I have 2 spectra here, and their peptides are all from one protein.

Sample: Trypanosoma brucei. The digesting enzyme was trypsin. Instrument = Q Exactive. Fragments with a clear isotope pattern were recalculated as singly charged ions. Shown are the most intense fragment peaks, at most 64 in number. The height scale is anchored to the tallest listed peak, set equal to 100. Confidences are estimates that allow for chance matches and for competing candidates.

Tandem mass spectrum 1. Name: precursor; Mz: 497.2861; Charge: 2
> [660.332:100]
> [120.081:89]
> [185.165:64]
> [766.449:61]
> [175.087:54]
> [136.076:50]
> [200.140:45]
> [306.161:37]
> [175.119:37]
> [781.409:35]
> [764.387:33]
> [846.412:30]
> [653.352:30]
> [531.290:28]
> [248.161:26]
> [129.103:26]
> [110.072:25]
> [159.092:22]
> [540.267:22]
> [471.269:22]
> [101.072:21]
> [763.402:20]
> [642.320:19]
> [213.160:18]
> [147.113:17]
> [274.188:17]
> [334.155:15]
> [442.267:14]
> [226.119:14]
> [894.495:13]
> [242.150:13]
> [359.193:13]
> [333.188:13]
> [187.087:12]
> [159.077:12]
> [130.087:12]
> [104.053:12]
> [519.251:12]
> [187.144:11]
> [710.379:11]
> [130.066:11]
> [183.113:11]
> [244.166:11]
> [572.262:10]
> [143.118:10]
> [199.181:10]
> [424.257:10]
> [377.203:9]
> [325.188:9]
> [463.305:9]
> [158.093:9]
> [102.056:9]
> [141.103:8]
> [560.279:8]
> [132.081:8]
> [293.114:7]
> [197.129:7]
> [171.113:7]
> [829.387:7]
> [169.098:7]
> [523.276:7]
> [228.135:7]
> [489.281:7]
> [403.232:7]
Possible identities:
1. VLQLYETK (near certain, 99%)
Fragment ions:
> [660.332:100] "?"
> [120.081:89] "?"
> [185.165:64] "a2+"
> [766.449:61] "?"
> [175.087:54] "?"
> [136.076:50] "immonium Y"
> [200.140:45] "?"
> [306.161:37] "?"
> [175.119:37] "?"
> [781.409:35] "y6+"
> [764.387:33] "y6-NH3+"
> [846.412:30] "?"
> [653.352:30] "y5+"
> [531.290:28] "?"
> [248.161:26] "y2+"
> [129.103:26] "y1-H2O+"
> [110.072:25] "?"
> [159.092:22] "?"
> [540.267:22] "y4+"
> [471.269:22] "?"
> [101.072:21] "immonium Q"
> [763.402:20] "y6-H2O+"
> [642.320:19] "?"
> [213.160:18] "b2+"
> [147.113:17] "y1+"
> [274.188:17] "?"
> [334.155:15] "?"
> [442.267:14] "?"
> [226.119:14] "?"
> [894.495:13] "y7+"
> [242.150:13] "?"
> [359.193:13] "y3-H2O+"
> [333.188:13] "?"
> [187.087:12] "?"
> [159.077:12] "?"
> [130.087:12] "y1-NH3+"
> [104.053:12] "?"
> [519.251:12] "?"
> [187.144:11] "?"
> [710.379:11] "?"
> [130.066:11] "?"
> [183.113:11] "?"
> [244.166:11] "?"
> [572.262:10] "?"
> [143.118:10] "?"
> [199.181:10] "?"
> [424.257:10] "?"
> [377.203:9] "y3+"
> [325.188:9] "?"
> [463.305:9] "?"
> [158.093:9] "?"
> [102.056:9] "immonium E"
> [141.103:8] "?"
> [560.279:8] "?"
> [132.081:8] "?"
> [293.114:7] "?"
> [197.129:7] "?"
> [171.113:7] "?"
> [829.387:7] "?"
> [169.098:7] "?"
> [523.276:7] "?"
> [228.135:7] "?"
> [489.281:7] "?"
> [403.232:7] "?"

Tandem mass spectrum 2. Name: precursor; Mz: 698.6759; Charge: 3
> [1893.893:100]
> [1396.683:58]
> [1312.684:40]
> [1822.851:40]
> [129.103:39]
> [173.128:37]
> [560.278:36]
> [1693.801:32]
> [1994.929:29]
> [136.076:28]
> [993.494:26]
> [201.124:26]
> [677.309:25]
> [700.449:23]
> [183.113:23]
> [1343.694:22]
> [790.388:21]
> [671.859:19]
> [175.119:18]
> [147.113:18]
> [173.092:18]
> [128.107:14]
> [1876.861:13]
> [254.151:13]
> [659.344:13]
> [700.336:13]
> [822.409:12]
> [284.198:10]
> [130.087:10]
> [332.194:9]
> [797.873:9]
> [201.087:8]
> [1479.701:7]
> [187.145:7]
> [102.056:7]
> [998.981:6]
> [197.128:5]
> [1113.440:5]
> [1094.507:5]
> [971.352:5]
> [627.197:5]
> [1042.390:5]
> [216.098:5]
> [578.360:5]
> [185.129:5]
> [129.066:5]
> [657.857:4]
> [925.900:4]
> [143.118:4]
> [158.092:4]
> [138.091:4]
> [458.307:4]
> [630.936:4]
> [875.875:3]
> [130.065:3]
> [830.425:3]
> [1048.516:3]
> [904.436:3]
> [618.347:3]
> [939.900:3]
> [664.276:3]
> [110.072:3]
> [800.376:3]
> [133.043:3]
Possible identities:
1. VTAEVDRYNQQLSEENAK (near certain, 99%)
Fragment ions:
> [1893.893:100] "y16+"
> [1396.683:58] "?"
> [1312.684:40] "?"
> [1822.851:40] "y15+"
> [129.103:39] "y1-H2O+"
> [173.128:37] "a2+"
> [560.278:36] "?"
> [1693.801:32] "y14+"
> [1994.929:29] "y17+"
> [136.076:28] "immonium Y"
> [993.494:26] "?"
> [201.124:26] "b2+"
> [677.309:25] "y6+"
> [700.449:23] "?"
> [183.113:23] "b2-H2O+"
> [1343.694:22] "?"
> [790.388:21] "y7+"
> [671.859:19] "?"
> [175.119:18] "?"
> [147.113:18] "y1+"
> [173.092:18] "int(TA)"
> [128.107:14] "?"
> [1876.861:13] "b16+"
> [254.151:13] "b3-H2O+"
> [659.344:13] "?"
> [700.336:13] "?"
> [822.409:12] "?"
> [284.198:10] "?"
> [130.087:10] "y1-NH3+"
> [332.194:9] "y3+"
> [797.873:9] "y13++"
> [201.087:8] "int(AE)"
> [1479.701:7] "y12+"
> [187.145:7] "?"
> [102.056:7] "immonium E"
> [998.981:6] "?"
> [197.128:5] "?"
> [1113.440:5] "?"
> [1094.507:5] "?"
> [971.352:5] "?"
> [627.197:5] "?"
> [1042.390:5] "?"
> [216.098:5] "?"
> [578.360:5] "?"
> [185.129:5] "?"
> [129.066:5] "?"
> [657.857:4] "?"
> [925.900:4] "?"
> [143.118:4] "?"
> [158.092:4] "?"
> [138.091:4] "?"
> [458.307:4] "?"
> [630.936:4] "?"
> [875.875:3] "?"
> [130.065:3] "?"
> [830.425:3] "?"
> [1048.516:3] "b9+"
> [904.436:3] "?"
> [618.347:3] "?"
> [939.900:3] "?"
> [664.276:3] "?"
> [110.072:3] "?"
> [800.376:3] "?"
> [133.043:3] "?"

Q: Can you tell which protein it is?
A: Dynein heavy chain, putative (Tb03.27F10.490, Q57WX6).